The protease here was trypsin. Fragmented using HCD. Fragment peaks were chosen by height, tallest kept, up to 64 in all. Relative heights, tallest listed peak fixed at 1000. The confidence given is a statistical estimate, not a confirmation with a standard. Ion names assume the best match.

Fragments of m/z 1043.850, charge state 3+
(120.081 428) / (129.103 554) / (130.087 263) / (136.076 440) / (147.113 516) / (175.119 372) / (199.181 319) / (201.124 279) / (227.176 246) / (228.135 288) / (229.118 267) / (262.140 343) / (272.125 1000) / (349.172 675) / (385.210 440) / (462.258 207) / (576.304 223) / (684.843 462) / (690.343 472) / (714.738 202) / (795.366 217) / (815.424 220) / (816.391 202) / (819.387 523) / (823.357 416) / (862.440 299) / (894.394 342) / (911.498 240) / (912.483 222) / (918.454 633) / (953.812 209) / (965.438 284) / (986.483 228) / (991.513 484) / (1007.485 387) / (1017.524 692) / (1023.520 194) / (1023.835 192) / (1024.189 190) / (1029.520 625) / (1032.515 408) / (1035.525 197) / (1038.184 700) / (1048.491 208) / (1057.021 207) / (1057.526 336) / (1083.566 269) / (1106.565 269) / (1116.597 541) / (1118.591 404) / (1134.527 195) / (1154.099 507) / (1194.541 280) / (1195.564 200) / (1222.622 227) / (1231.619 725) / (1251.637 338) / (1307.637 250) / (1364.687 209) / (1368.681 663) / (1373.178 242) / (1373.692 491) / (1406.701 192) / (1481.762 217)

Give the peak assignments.
mz,ion
147.113,y1 +K
262.140,y2 +D
349.172,y3 +S
462.258,y4 +L
576.304,y5 +N
690.343,y6 +N
819.387,y7 +E
918.454,y8 +V
1017.524,y9 +V
1116.597,y10 +V
1231.619,y11 +D
1368.681,y12 +H
684.843,y12++
1481.762,y13 +L
862.440,y15++ +NQ
1118.591,y20++
1154.099,y21++ +A
1222.622,y22++ +H
1373.178,y25++ +DEG
272.125,b2 +(+43.01)-DL
385.210,b3 +I
823.357,b7
894.394,b8 +A
965.438,b9 +A
1194.541,b11 +TQ
1307.637,b12 +L
1406.701,b13 +V
1007.485,b18++
1057.021,b19++ +V
1106.565,b20++ +V
129.103,y1-H2O
130.087,y1-NH3
816.391,b15-NH3++
795.366,a7
1038.184,precursor-NH3+++
199.181,LI-CO internal
201.124,LS internal
227.176,LI internal
228.135,NL internal
229.118,ID internal
1057.526,b19++ 13C

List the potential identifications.
#1 (+43.01)-DLIDEGHAATQLVNQLHDVVVENNLSDK (firm, 99%)

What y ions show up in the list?
y1, y2, y3, y4, y5, y6, y7, y8, y9, y10, y11, y12, y13, y15, y20, y21, y22 and y25.

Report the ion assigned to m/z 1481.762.
The identity of the m/z 1481.762 peak is y13: the last 13 residues (LHDVVVENNLSDK), charge 1+.